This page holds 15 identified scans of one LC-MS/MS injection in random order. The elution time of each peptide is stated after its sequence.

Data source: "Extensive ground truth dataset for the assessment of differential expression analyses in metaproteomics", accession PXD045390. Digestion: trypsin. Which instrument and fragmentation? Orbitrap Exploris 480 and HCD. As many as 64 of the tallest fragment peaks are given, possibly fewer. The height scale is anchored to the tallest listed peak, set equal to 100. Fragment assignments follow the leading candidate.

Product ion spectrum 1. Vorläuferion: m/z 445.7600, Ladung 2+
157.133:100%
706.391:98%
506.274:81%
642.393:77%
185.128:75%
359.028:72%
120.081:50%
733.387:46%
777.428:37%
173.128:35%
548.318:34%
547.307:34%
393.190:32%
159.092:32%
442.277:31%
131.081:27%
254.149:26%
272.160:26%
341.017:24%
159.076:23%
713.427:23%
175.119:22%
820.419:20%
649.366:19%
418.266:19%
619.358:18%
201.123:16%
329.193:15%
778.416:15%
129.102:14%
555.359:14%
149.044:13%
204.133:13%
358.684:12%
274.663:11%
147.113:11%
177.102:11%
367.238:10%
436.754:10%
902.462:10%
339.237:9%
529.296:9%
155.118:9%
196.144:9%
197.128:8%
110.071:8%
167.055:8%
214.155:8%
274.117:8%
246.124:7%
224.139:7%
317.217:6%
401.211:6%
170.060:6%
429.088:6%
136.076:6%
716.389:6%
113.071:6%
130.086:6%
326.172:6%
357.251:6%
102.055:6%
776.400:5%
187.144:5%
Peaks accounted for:
175.119	y1 +R
393.190	y3 +AM[Oxidation]
506.274	y4 +I
619.358	y5 +I
706.391	y6 +S
777.428	y7 +A
185.128	b2 +LA
272.160	b3 +S
329.193	y3-CH4SO
442.277	y4-CH4SO
555.359	y5-CH4SO
642.393	y6-CH4SO
713.427	y7-CH4SO
254.149	b3-H2O
157.133	a2
436.754	precursor-H2O++
Hits:
#1 LASIIAM[Oxidation]R (0.99)
Apparently also in the isolation window: ASWETLGK/2 at m/z 446.23, with y1 147.113, b2 159.076, y2 204.133, y3 317.217, y4 418.266, y5 547.307, y6 733.387, y7 820.419
Retention time: 59.4 min

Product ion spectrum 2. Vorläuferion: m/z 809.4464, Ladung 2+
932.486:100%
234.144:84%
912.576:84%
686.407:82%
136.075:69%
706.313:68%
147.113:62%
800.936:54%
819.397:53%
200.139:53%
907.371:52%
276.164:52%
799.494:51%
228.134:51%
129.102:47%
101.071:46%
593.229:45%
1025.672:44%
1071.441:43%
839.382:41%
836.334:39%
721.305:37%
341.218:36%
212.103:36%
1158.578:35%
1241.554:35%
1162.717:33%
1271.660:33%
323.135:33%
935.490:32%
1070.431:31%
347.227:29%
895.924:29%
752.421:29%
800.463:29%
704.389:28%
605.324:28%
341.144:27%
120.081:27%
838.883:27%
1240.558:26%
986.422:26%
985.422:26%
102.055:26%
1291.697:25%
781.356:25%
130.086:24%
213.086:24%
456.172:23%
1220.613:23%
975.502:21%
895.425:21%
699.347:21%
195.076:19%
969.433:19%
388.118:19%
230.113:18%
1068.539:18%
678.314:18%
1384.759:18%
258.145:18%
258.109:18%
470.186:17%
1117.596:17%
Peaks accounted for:
147.113	y1 +K
234.144	y2 +S
347.227	y3 +I
686.407	y6 +PEI
799.494	y7 +L
912.576	y8 +I
1162.717	y10 +HI
752.421	y13++ +PDE
212.103	b2 +NP
456.172	b4 +DE
593.229	b5 +H
706.313	b6 +I
819.397	b7 +I
932.486	b8 +L
1158.578	b10 +PE
1271.660	b11 +I
129.102	y1-H2O
130.086	y1-NH3
195.076	b2-NH3
800.936	precursor-NH3++
213.086	PD internal
102.055	E immonium
Hits:
#1 NPDEHIILPEIISK (0.98)
Apparently also in the isolation window: NINPSDTNEVVGLYADGSADDTR/3 at m/z 808.37, with b2 228.134, y2 276.164, y7 721.305, y8 836.334, y9 907.371, b9 985.422, y10 1070.431
Retention time: 93.1 min

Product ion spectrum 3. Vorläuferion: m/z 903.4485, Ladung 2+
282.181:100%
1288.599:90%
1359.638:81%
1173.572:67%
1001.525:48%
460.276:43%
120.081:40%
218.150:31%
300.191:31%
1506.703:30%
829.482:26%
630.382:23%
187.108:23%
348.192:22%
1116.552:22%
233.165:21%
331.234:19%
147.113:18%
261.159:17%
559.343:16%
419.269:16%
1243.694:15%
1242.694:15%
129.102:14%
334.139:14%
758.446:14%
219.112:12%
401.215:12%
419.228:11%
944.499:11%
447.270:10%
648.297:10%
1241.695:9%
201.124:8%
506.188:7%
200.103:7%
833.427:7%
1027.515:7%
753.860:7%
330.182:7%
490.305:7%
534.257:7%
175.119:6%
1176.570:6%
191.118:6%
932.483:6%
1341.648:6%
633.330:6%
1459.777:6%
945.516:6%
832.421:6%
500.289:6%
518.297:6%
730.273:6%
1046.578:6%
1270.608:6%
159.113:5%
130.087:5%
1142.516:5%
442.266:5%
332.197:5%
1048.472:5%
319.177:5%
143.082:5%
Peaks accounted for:
147.113	y1 +K
218.150	y2 +A
331.234	y3 +I
460.276	y4 +E
559.343	y5 +V
630.382	y6 +A
758.446	y7 +Q
829.482	y8 +A
944.499	y9 +D
1001.525	y10 +G
1116.552	y11 +D
1173.572	y12 +G
1288.599	y13 +D
1359.638	y14 +A
1506.703	y15 +F
753.860	y15++
187.108	b2 +VS
300.191	b3 +L
518.297	b5 +FA
633.330	b6 +D
129.102	y1-H2O
130.087	y1-NH3
201.124	y2-NH3
442.266	y4-H2O
282.181	b3-H2O
500.289	b5-H2O
159.113	a2
490.305	a5
191.118	FA-CO internal
200.103	AQ internal
219.112	FA internal
233.165	LF-CO internal
261.159	LF internal
330.182	SLF-H2O internal
332.197	LFA internal
334.139	FAD internal
348.192	SLF internal
419.228	SLFA internal
120.081	F immonium
Hits:
#1 VSLFADGDGDAQAVEIAK (0.99)
Retention time: 96.8 min

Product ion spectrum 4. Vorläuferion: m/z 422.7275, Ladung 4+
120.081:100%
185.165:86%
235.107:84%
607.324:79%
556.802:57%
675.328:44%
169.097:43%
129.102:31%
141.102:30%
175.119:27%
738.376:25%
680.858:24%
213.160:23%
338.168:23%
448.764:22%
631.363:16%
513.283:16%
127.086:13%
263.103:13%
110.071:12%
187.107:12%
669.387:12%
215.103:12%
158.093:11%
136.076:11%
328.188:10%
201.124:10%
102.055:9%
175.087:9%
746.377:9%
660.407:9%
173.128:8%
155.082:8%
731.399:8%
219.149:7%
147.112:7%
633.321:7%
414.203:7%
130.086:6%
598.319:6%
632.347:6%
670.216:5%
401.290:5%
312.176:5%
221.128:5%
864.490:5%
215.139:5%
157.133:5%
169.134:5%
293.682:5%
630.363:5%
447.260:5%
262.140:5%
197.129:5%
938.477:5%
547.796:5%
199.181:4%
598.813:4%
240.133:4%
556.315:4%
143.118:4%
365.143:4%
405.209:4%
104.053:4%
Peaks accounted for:
175.119	y1 +R
312.176	y2 +H
669.387	y5 +PIF
448.764	y7++ +AR
513.283	y8++ +E
556.802	y9++ +S
607.324	y10++ +T
680.858	y11++ +F
738.376	y12++ +D
213.160	b2 +IV
328.188	b3 +D
158.093	y1-NH3
547.796	y9-H2O++
598.319	y10-H2O++
598.813	y10-NH3++
185.165	a2
187.107	VD-CO internal
215.103	VD internal
235.107	DF-CO internal
263.103	DF internal
102.055	E immonium
110.071	H immonium
120.081	F immonium
Hits:
#1 IVDFTSEARPIFHR (0.99)
Retention time: 76.6 min

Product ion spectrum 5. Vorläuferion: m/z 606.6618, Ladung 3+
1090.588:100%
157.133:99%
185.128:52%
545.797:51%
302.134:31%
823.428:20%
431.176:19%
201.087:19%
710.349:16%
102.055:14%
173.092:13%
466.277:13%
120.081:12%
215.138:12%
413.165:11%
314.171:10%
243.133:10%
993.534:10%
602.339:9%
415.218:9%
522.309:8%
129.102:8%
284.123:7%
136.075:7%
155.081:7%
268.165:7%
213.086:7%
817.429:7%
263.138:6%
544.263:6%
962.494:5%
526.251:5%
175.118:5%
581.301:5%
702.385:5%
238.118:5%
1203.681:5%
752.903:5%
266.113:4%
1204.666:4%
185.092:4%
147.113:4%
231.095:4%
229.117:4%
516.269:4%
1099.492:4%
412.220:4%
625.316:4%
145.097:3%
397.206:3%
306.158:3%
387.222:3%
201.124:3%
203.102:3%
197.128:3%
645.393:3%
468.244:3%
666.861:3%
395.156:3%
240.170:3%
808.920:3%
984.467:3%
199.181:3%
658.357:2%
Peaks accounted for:
147.113	y1 +K
466.277	y3 +YR
581.301	y4 +D
710.349	y5 +E
823.428	y6 +I
412.220	y6++
993.534	y8 +GI
1090.588	y9 +P
545.797	y9++
1203.681	y10 +I
602.339	y10++
666.861	y11++ +E
702.385	y12++ +A
752.903	y13++ +T
817.429	y14++ +E
185.128	b2 +AL
314.171	b3 +E
415.218	b4 +T
129.102	y1-H2O
397.206	b4-H2O
468.244	b5-H2O
157.133	a2
387.222	a4
145.097	TA-CO internal
155.081	PG internal
173.092	TA internal
201.087	AE internal
203.102	ET-CO internal
213.086	ET-H2O internal
215.138	LE-CO internal
231.095	ET internal
243.133	LE internal
268.165	IPG internal
284.123	ETA-H2O internal
302.134	ETA internal
431.176	ETAE internal
625.316	PGIIED internal
102.055	E immonium
136.075	Y immonium
Hits:
#1 ALETAEIPGIIEDYRK (0.99)
Retention time: 92.9 min

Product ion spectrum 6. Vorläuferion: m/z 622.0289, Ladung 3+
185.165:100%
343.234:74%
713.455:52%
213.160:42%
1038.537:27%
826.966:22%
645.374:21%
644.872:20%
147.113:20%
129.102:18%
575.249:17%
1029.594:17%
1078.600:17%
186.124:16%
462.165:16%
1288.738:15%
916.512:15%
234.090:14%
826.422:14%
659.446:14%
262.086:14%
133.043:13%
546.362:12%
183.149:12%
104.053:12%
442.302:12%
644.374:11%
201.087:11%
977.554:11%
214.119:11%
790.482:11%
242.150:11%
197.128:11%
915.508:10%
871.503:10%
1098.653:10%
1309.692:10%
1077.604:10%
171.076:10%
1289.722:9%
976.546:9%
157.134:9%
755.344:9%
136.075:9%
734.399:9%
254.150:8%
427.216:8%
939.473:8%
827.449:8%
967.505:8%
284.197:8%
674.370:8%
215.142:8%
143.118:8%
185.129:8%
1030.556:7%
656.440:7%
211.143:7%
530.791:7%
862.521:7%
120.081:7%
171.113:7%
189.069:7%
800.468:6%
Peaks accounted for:
147.113	y1 +K
343.234	y3 +PV
442.302	y4 +V
656.440	y6 +TI
713.455	y7 +G
1098.653	y11
734.399	y14++ +THM
213.160	b2 +LV
284.197	b3 +A
967.505	b9
1038.537	b10 +A
1309.692	b13 +LGT
129.102	y1-H2O
185.165	a2
143.118	VA-CO internal
157.134	AI-CO internal
171.113	VA internal
185.129	AI internal
197.128	VP internal
242.150	ALG internal
104.053	M immonium
Hits:
#1 LVAITHMSNALGTIVPVK (0.99)
Apparently also in the isolation window: C[Carbamidomethyl]TAEIPLTDAMIASLKK/3 at m/z 621.33, with b2 262.086, b4 462.165, y5 546.362, b5 575.249, y6 659.446, y7 790.482, y9 976.546
Retention time: 100.9 min

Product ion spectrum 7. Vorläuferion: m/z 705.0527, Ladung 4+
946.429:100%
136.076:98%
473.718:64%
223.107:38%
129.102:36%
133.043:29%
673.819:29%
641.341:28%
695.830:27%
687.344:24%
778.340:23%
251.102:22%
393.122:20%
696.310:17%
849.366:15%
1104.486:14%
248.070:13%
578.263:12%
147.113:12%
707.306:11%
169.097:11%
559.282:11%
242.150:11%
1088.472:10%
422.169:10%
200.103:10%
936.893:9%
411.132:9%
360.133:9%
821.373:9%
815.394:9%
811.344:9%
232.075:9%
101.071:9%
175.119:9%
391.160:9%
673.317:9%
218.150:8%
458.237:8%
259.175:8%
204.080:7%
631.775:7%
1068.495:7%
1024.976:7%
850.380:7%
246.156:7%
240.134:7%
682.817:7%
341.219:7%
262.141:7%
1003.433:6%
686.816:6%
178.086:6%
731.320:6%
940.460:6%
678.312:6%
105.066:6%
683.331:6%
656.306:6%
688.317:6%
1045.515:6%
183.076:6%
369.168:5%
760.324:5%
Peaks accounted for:
147.113	y1 +K
262.141	y2 +D
422.169	y3 +C[Carbamidomethyl]
578.263	y5 +GV
707.306	y6 +E
778.340	y7 +A
849.366	y8 +A
946.429	y9 +P
473.718	y9++
1045.515	y10 +V
821.373	y15++
1104.486	y20++
251.102	b2 +YS
411.132	b3 +C[Carbamidomethyl]
129.102	y1-H2O
760.324	y7-H2O
686.816	y13-NH3++
393.122	b3-H2O
223.107	a2
169.097	PA internal
200.103	AQ internal
204.080	C[Carbamidomethyl]A-CO internal
232.075	C[Carbamidomethyl]A internal
240.134	PAA internal
248.070	SC[Carbamidomethyl] internal
360.133	C[Carbamidomethyl]AQ internal
101.071	Q immonium
133.043	C(cam) immonium
136.076	Y immonium
Hits:
#1 YSC[Carbamidomethyl]AQC[Carbamidomethyl]GSVYHDTDKVPAAEGVC[Carbamidomethyl]DK (0.99)
Retention time: 55.0 min

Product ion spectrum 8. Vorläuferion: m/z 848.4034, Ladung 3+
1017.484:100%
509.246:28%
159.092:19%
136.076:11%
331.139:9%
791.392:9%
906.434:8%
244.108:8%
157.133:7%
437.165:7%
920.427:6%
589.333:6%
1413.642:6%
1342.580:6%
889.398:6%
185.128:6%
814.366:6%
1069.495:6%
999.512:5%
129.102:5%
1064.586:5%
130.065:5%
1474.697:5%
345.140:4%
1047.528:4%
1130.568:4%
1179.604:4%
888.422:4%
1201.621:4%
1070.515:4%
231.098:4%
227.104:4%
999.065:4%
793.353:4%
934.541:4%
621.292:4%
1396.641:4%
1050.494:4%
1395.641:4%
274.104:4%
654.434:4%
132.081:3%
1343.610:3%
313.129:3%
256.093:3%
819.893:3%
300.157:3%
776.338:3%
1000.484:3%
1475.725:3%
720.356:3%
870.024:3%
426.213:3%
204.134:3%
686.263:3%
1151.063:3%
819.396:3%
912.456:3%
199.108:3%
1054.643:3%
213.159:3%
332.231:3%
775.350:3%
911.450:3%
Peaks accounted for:
204.134	y2 +GK
332.231	y3 +K
589.333	y6 +GAE
791.392	y8 +SD
920.427	y9 +E
1017.484	y10 +P
509.246	y10++
1130.568	y11 +I
1201.621	y12 +A
1474.697	y15 +GTD
819.396	y16++ +Y
911.450	y18++ +AL
1050.494	y20++ +YD
244.108	b2 +WG
331.139	b3 +S
793.353	b7
906.434	b8 +L
1069.495	b9 +Y
1342.580	b12 +GTD
1413.642	b13 +A
129.102	y1-H2O
313.129	b3-H2O
426.213	b4-H2O
775.350	b7-H2O
888.422	b8-H2O
1395.641	b13-H2O
157.133	AL-CO internal
185.128	AL internal
199.108	PE-CO internal
227.104	PE internal
256.093	GTD-H2O internal
274.104	GTD internal
300.157	DAL internal
345.140	GTDA internal
437.165	YGTD internal
136.076	Y immonium
159.092	W immonium
819.893	y16++ isotope
1396.641	b13-H2O isotope
Hits:
#1 WGSLYDALYGTDAIPESDGAEKGK (0.99)
Retention time: 106.2 min

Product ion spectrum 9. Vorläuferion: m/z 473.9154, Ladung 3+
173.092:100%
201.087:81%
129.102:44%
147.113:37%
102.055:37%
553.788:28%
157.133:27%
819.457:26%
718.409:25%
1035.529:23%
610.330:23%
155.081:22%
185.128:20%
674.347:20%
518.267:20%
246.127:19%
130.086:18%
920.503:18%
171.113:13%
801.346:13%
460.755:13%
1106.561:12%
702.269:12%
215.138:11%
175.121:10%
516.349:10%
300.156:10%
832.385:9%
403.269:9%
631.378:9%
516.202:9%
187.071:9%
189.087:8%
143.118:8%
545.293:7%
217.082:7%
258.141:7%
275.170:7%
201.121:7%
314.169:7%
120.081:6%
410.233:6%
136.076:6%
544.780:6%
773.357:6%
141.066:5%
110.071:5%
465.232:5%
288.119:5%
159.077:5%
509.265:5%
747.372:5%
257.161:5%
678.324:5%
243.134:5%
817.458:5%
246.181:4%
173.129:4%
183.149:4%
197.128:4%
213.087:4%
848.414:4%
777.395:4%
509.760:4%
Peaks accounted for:
147.113	y1 +K
275.170	y2 +Q
403.269	y3 +K
516.349	y4 +L
631.378	y5 +D
718.409	y6 +S
819.457	y7 +T
410.233	y7++
920.503	y8 +T
460.755	y8++
1035.529	y9 +D
518.267	y9++
1106.561	y10 +A
553.788	y10++
610.330	y11++ +L
201.087	b2 +AE
314.169	b3 +L
129.102	y1-H2O
130.086	y1-NH3
257.161	y2-H2O
258.141	y2-NH3
509.265	y9-H2O++
509.760	y9-NH3++
544.780	y10-H2O++
173.092	a2
157.133	LA-CO internal
159.077	AD-CO internal
185.128	LA internal
187.071	AD internal
189.087	TS internal
215.138	EL-CO internal
217.082	DT internal
243.134	EL internal
288.119	ADT internal
300.156	LAD internal
102.055	E immonium
Hits:
#1 AELADTTSDLKQK (0.99)
Retention time: 44.3 min

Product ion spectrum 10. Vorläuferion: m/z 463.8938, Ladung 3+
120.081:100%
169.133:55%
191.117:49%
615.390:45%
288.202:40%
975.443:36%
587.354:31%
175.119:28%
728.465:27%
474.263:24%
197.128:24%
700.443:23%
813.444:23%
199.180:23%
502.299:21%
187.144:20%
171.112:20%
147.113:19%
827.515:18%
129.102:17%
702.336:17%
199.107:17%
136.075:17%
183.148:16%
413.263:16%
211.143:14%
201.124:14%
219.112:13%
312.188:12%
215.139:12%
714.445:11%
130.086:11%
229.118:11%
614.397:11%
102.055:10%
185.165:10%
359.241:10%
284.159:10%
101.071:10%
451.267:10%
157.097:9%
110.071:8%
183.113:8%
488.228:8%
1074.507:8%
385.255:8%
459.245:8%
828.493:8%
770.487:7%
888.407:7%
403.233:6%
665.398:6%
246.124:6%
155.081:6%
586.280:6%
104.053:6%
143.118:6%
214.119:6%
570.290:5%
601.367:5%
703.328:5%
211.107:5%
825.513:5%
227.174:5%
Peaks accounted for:
175.119	y1 +R
459.245	y3 +FH
702.336	y5 +DQ
888.407	y6 +W
975.443	y7 +S
488.228	y7++
1074.507	y8 +V
586.280	y9++ +P
219.112	b2 +AF
191.117	a2
284.159	PVS internal
101.071	Q immonium
110.071	H immonium
120.081	F immonium
Hits:
#1 AFPVSWDQFHR (0.99)
Retention time: 87.0 min

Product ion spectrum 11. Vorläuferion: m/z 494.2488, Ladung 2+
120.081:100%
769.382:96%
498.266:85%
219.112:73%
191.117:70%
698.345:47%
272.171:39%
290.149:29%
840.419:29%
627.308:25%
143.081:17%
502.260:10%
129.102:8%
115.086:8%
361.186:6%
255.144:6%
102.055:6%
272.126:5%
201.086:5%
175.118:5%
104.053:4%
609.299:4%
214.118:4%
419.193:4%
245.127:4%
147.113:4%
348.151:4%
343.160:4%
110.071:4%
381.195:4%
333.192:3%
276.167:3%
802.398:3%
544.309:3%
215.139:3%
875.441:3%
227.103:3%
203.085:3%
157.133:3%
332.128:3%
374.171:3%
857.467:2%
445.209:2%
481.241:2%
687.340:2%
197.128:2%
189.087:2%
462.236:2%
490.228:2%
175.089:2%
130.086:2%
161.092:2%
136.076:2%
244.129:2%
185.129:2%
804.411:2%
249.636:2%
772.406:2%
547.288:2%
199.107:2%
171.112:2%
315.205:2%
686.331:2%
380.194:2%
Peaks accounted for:
175.118	y1 +R
272.171	y2 +P
498.266	y4 +PE
249.636	y4++
627.308	y5 +E
698.345	y6 +A
769.382	y7 +A
840.419	y8 +A
219.112	b2 +FA
290.149	b3 +A
361.186	b4 +A
490.228	b5 +E
255.144	y2-NH3
481.241	y4-NH3
609.299	y5-H2O
191.117	a2
333.192	a4
462.236	a5
115.086	AA-CO internal
143.081	AA internal
199.107	EP-CO internal
201.086	AE internal
214.118	AAA internal
227.103	EP internal
272.126	AAE internal
343.160	AAAE internal
102.055	E immonium
120.081	F immonium
Hits:
#1 FAAAEPEPR (0.99)
Retention time: 46.3 min

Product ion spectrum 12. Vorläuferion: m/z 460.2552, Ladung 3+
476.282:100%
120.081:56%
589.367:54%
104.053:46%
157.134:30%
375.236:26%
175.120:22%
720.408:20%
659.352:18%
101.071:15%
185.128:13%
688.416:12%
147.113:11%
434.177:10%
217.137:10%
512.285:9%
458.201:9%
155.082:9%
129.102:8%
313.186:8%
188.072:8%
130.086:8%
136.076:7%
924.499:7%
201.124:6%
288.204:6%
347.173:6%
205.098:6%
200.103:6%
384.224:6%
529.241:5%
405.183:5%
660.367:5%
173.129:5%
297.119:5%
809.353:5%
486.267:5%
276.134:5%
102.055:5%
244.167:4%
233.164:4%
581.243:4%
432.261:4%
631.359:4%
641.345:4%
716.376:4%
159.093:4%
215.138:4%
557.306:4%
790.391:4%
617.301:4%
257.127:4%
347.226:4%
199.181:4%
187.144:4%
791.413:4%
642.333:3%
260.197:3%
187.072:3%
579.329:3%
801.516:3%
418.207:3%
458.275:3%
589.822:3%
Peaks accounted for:
175.120	y1 +R
288.204	y2 +I
375.236	y3 +S
476.282	y4 +T
589.367	y5 +I
720.408	y6 +M
924.499	y8 +GF
185.128	b2 +AL
313.186	b3 +Q
384.224	b4 +A
512.285	b6 +AG
659.352	b7 +F
790.391	b8 +M
458.275	y4-H2O
641.345	b7-H2O
642.333	b7-NH3
157.134	a2
631.359	a7
173.129	SI-CO internal
187.144	IT-CO internal
200.103	QA internal
201.124	SI internal
205.098	GF internal
215.138	IT internal
276.134	AGF internal
347.173	AAGF internal
101.071	Q immonium
104.053	M immonium
120.081	F immonium
Hits:
#1 ALQAAGFMITSIR (0.99)
Retention time: 101.7 min

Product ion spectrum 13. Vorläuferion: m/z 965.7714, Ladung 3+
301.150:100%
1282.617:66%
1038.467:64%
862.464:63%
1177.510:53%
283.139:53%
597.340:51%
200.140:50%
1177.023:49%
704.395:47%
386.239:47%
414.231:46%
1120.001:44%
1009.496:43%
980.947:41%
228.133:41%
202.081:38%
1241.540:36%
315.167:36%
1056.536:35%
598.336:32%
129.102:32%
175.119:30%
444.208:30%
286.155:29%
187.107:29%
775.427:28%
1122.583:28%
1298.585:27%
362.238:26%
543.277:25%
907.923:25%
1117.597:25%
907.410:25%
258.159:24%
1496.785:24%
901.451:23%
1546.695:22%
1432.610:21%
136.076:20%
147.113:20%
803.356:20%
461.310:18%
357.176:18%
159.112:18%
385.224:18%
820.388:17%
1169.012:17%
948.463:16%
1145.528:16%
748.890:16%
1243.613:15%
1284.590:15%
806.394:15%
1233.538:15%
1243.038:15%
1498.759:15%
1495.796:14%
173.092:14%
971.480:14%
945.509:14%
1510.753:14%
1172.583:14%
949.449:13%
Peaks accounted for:
147.113	y1 +K
362.238	y3 +SK
461.310	y4 +V
704.395	y7 +GGE
775.427	y8 +A
862.464	y9 +S
1009.496	y10 +M[Oxidation]
1122.583	y11 +L
1282.617	y12 +C[Carbamidomethyl]
806.394	y15++ +TDI
907.410	y17++ +SD
980.947	y18++ +F
1038.467	y19++ +D
1120.001	y20++ +Y
1177.023	y21++ +N
1241.540	y22++ +E
187.107	b2 +VS
301.150	b3 +N
414.231	b4 +L
543.277	b5 +E
820.388	b7 +NY
129.102	y1-H2O
283.139	b3-H2O
803.356	b7-NH3
159.112	a2
386.239	a4
200.140	NL-CO internal
202.081	SN internal
228.133	NL internal
315.167	SNL internal
357.176	NLE internal
444.208	SNLE internal
136.076	Y immonium
Hits:
#1 VSNLENYDFSDTDIC[Carbamidomethyl]LM[Oxidation]SAGGEVSKK (0.99)
Retention time: 95.6 min

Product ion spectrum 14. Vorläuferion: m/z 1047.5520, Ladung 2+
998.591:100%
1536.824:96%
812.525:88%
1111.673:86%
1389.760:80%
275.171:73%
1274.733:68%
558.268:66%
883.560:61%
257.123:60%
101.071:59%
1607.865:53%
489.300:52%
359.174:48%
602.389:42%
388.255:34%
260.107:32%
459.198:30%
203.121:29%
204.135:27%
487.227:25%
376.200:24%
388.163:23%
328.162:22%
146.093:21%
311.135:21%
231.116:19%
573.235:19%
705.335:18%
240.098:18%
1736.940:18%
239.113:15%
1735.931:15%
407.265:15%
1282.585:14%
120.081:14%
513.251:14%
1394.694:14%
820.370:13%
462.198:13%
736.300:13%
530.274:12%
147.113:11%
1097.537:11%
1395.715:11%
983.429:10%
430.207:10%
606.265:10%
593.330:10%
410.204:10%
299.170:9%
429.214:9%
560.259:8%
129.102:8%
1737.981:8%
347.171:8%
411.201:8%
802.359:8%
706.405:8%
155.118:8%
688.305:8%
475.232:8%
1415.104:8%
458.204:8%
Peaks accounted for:
147.113	y1 +K
204.135	y2 +G
275.171	y3 +A
388.255	y4 +I
489.300	y5 +T
602.389	y6 +L
812.525	y8 +PI
883.560	y9 +A
998.591	y10 +D
1111.673	y11 +L
1274.733	y12 +Y
1389.760	y13 +D
1536.824	y14 +F
1607.865	y15 +A
1735.931	y16 +Q
231.116	b2 +VM
359.174	b3 +Q
487.227	b4 +Q
558.268	b5 +A
705.335	b6 +F
820.370	b7 +D
983.429	b8 +Y
1282.585	b11 +LDA
129.102	y1-H2O
688.305	b6-NH3
802.359	b7-H2O
203.121	a2
530.274	a5
257.123	QQ internal
260.107	MQ internal
328.162	QQA internal
347.171	QAF internal
388.163	MQQ internal
459.198	MQQA internal
462.198	QAFD internal
475.232	QQAF internal
101.071	Q immonium
120.081	F immonium
1736.940	y16 isotope
Hits:
#1 VMQQAFDYLDAPILTIAGK (0.99)
Retention time: 124.1 min

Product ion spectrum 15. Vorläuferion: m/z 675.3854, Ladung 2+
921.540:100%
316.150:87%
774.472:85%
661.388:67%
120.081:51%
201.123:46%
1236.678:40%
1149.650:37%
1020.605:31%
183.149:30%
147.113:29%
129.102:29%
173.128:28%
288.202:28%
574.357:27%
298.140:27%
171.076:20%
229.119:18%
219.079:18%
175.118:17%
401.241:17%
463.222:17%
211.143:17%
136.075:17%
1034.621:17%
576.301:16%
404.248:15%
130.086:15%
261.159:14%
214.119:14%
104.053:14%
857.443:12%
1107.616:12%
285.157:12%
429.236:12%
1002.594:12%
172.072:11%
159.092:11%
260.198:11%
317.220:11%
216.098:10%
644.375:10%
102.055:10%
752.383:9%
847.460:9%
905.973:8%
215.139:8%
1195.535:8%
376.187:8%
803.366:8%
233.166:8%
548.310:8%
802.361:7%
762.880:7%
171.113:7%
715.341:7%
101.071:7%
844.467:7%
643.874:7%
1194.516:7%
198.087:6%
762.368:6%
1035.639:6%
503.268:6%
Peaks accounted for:
147.113	y1 +K
260.198	y2 +I
317.220	y3 +G
404.248	y4 +S
574.357	y6 +GL
661.388	y7 +S
774.472	y8 +L
921.540	y9 +F
1034.621	y10 +L
1149.650	y11 +D
1236.678	y12 +S
201.123	b2 +IS
316.150	b3 +D
429.236	b4 +L
576.301	b5 +F
129.102	y1-H2O
130.086	y1-NH3
298.140	b3-H2O
173.128	a2
401.241	a4
548.310	a5
171.113	GL internal
229.119	DL internal
233.166	LF-CO internal
261.159	LF internal
376.187	DLF internal
463.222	SDLF internal
120.081	F immonium
Hits:
#1 ISDLFLSGLSGIK (0.99)
Retention time: 116.6 min